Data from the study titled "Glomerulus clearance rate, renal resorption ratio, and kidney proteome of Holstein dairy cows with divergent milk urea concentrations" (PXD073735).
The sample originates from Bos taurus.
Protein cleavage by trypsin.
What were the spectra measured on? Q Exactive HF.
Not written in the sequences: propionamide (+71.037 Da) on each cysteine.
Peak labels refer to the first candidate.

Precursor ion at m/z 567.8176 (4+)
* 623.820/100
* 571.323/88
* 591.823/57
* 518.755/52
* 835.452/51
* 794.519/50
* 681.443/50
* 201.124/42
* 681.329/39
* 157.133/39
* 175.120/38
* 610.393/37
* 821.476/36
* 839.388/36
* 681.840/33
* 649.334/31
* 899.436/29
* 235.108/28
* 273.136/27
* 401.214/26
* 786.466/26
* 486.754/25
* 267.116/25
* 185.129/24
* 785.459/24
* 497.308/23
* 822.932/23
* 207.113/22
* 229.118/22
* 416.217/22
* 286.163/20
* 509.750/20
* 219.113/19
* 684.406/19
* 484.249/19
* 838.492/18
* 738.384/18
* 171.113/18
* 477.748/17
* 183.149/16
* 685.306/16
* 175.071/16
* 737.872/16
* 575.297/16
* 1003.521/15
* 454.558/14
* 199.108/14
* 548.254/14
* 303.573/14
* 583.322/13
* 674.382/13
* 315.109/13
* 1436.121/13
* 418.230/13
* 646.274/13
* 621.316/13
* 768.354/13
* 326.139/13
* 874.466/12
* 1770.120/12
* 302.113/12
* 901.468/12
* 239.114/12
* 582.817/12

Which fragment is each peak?
175.120 (y1 +R); 401.214 (y3 +PE); 548.254 (y4 +M[+15.9949]); 685.306 (y5 +H); 899.436 (y7 +TL); 518.755 (y8++ +H); 575.297 (y9++ +L); 623.820 (y10++ +P); 416.217 (y10+++); 681.329 (y11++ +D); 454.558 (y11+++); 737.872 (y12++ +I); 822.932 (y14++ +GL); 185.129 (b2 +AI); 794.519 (b8); 484.249 (y4-CH4SO); 486.754 (y8-CH4SO++); 509.750 (y8-H2O++); 591.823 (y10-CH4SO++); 649.334 (y11-CH4SO++); 157.133 (a2)

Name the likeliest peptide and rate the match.
AIKPTLGLIDPLHTLHM[+15.9949]PER [very strong]